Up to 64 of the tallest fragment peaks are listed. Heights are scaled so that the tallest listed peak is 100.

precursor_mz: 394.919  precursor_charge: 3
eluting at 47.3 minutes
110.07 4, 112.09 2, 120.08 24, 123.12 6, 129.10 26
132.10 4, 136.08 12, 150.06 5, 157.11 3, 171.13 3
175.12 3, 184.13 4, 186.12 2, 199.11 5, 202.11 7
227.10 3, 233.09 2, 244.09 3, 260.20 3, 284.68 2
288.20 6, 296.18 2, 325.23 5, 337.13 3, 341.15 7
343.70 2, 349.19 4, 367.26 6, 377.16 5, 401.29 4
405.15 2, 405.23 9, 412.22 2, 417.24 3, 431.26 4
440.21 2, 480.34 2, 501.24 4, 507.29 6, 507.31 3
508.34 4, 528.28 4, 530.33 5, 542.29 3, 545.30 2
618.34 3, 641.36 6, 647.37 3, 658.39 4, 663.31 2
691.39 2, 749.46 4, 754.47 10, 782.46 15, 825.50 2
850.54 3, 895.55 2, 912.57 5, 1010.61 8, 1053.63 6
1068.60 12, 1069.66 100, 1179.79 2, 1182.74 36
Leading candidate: RRVLQELRL (90%)
Calculated mass: 1181.7357 Da | Explained intensity: 23% | Bond coverage: 6 of 8 | Observed mass: 1181.735 Da
Labelled peaks: 112.09 (immonium R-NH3); 132.10 (y1); 157.11 (b2(2+)); 288.20 (y2); 296.18 (b2-NH3); 401.29 (y3); 508.34 (b4-NH3); 530.33 (y4); 641.36 (y5-NH3); 658.39 (y5); 754.47 (a6); 782.46 (b6); 895.55 (b7); 1182.74 (precursor)

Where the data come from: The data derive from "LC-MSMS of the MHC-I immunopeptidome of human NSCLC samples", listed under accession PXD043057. This one is from Homo sapiens. Protease: none. The experiment used orbitrap as its mass spectrometer.